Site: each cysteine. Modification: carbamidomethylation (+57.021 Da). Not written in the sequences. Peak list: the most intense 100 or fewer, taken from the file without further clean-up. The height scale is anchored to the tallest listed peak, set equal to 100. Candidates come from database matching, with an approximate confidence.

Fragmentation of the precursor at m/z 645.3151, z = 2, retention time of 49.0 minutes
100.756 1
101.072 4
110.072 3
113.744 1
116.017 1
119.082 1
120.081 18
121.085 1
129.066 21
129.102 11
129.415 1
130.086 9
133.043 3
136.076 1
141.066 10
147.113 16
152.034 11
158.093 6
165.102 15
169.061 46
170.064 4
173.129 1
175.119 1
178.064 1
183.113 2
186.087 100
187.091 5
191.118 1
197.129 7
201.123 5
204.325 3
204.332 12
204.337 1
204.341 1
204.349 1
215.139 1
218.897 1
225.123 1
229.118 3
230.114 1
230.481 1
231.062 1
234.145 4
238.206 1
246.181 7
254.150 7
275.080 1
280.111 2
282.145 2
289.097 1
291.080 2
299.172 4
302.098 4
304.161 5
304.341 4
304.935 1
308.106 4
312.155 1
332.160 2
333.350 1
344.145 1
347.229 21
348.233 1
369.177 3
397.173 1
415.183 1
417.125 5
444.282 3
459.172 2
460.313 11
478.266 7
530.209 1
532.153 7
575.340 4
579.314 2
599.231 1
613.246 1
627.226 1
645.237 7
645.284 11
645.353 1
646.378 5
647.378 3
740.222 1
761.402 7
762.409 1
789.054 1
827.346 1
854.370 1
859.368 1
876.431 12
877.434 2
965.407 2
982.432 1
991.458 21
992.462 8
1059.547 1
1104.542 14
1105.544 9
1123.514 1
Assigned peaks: 147.113 y1 +K | 246.181 y2 +V | 347.229 y3 +T | 460.313 y4 +I | 575.340 y5 +D | 761.402 y7 +DA | 876.431 y8 +D | 991.458 y9 +D | 1104.542 y10 +L | 186.087 b2 +GQ | 299.172 b3 +L | 129.102 y1-H2O | 130.086 y1-NH3 | 169.061 b2-NH3 | 282.145 b3-NH3 | 397.173 b4-NH3 | 627.226 b6-NH3 | 158.093 a2 | 173.129 int TV-CO | 183.113 int TV-H2O | 197.129 int IT-H2O | 201.123 int TV | 215.139 int IT | 229.118 int LD | 231.062 int DD | 302.098 int DDA | 344.145 int LDD | 415.183 int DADI | 417.125 int DDDA | 459.172 int LDDD | 101.072 Imm-Q | 170.064 b2-NH3 13C | 187.091 b2 13C | 348.233 y3 13C | 762.409 y7 13C | 877.434 y8 13C | 992.462 y9 13C | 1105.544 y10 13C
Possible identities:
#1 GQLDDDADITVK (0.99)
Mass error: +0.8 ppm | Share of listed intensity explained: 63% | Backbone bonds with an ion: 9 of 11

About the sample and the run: Enzyme used for proteolysis: trypsin. Mass spectrometer used: Q Exactive.